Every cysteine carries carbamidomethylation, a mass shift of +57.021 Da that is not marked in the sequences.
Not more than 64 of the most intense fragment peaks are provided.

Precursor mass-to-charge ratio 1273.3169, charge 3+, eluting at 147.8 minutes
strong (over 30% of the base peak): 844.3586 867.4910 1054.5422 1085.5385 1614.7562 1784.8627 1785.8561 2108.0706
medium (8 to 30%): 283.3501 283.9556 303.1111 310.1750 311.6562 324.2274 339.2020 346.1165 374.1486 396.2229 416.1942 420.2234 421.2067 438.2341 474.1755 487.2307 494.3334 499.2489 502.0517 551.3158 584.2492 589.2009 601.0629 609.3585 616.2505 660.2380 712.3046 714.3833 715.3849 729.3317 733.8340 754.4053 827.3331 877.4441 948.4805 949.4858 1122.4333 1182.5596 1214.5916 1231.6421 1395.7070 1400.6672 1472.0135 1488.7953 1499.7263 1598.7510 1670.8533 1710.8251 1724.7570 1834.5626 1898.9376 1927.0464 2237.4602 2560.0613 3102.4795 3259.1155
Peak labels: y2 (310.1750), y3 (438.2341), y4 (551.3158), y5 (714.3833), y6 (877.4441), y7 (948.4805), y8 (1085.5385), y9 (1214.5916), y10 (1400.6672), y11 (1499.7263), y12 (1614.7562), y14 (1784.8627), y15^2 (949.4858), y17 (2108.0706), y17^2 (1054.5422), b4 (416.1942), b5 (487.2307), b7 (729.3317), b8 (844.3586), b11 (1182.5596), b17 (1710.8251), y3-H2O (420.2234), y3-NH3 (421.2067), b6-NH3 (584.2492), b7-NH3 (712.3046), b8-NH3 (827.3331), int. AAC (303.1111), int. LIP (324.2274), int. PLQ (339.2020), int. CAN (346.1165), int. AACA (374.1486), int. PLQG (396.2229), int. CANQ (474.1755), int. PLLGI (494.3334), int. PLLGID (609.3585), y14+i (1785.8561)
Peptide call: IAACANQDPLQGSTGLIPLLGIDVWEHAYYLQYK
Estimated confidence: secure, 99%
Elemental formula: C175H265N43O51S
Intensity explained: 67%
Bond coverage: 19 of 33
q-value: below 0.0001
Stretches of unproven order: I1-C4, N6-Q7, P9-Q11, G12-I17, P18-L19, G21-I22, Y33-K34

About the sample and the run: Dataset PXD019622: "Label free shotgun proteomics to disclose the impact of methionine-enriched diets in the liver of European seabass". Sampled organism(s): Dicentrarchus labrax. The sample: material: liver; time: 85 days of feeding. The peptides result from digestion with trypsin. Acquired on Q Exactive.